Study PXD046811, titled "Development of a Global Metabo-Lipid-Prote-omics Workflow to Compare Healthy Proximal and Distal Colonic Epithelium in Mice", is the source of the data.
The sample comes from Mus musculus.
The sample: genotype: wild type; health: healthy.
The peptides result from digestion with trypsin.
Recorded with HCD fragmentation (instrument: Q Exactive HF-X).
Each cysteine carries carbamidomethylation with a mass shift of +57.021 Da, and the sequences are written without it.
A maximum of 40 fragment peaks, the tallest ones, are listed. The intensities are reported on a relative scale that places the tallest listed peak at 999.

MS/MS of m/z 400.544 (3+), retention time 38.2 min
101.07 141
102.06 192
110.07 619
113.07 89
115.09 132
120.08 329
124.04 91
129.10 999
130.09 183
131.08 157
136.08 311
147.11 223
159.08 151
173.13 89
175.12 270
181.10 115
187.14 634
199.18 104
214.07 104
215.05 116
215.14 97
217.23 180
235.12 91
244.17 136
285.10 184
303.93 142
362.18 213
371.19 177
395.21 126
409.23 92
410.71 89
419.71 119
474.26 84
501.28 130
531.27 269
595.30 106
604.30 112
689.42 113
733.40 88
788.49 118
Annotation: y1 at 147.11, y2^2 at 131.08, y6 at 604.30, y7^2 at 371.19, y8^2 at 419.71, b2 at 215.14, y1-18 at 129.10, y1-17 at 130.09, y7-18^2 at 362.18, y8-18^2 at 410.71, a2 at 187.14, imm(H) at 110.07, imm(F) at 120.08
Putative IDs:
1) TIFPHTAGNNK: 99%
Molecular formula: C53H82N16O16
Monoisotopic mass: 1198.6095 Da
Share of listed intensity explained: 51%
Protein match: BAR/IMD domain-containing adapter protein 2-like 1 (Baiap2l1, Q9DBJ3)
Position in protein: 347-357
Neutral mass: 1198.610 Da
Residues the ladder does not order: T1-I2, T6-N9